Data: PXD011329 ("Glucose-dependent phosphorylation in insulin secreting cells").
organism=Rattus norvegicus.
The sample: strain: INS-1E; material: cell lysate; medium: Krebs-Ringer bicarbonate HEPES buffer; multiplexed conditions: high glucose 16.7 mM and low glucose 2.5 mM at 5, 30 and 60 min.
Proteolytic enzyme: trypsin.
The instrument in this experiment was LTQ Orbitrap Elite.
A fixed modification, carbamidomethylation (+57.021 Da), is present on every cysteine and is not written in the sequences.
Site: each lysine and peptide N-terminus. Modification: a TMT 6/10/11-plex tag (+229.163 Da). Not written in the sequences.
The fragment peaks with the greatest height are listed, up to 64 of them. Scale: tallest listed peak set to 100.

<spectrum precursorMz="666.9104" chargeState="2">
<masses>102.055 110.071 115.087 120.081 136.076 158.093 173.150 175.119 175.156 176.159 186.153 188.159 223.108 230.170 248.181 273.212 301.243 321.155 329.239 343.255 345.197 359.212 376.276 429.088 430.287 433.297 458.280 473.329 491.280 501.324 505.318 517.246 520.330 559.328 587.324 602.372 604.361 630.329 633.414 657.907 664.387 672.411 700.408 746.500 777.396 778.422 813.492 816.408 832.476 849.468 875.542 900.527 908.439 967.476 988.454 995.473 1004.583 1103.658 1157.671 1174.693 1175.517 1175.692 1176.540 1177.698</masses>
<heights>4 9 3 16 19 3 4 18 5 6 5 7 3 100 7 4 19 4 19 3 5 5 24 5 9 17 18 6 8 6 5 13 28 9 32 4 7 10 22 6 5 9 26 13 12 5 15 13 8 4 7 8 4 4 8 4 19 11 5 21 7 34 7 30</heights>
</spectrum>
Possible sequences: {"VEEILSGK": 0.99}
Modified residues: only the fixed ones; Calculated mass: 1331.8066 Da; Error: -0.3 ppm; Explained intensity: 52%; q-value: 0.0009; Taxon: Rattus norvegicus
Peak assignments: 376.276 y1 +K, 433.297 y2 +G, 520.330 y3 +S, 633.414 y4 +L, 746.500 y5 +I, 875.542 y6 +E, 1004.583 y7 +E, 329.239 b1 +V, 458.280 b2 +E, 587.324 b3 +E, 700.408 b4 +I, 813.492 b5 +L, 900.527 b6 +S, 301.243 a1, 430.287 a2, 559.328 a3, 672.411 a4, 657.907 parent-H2O++, 102.055 E immonium, 230.170 cleaved tag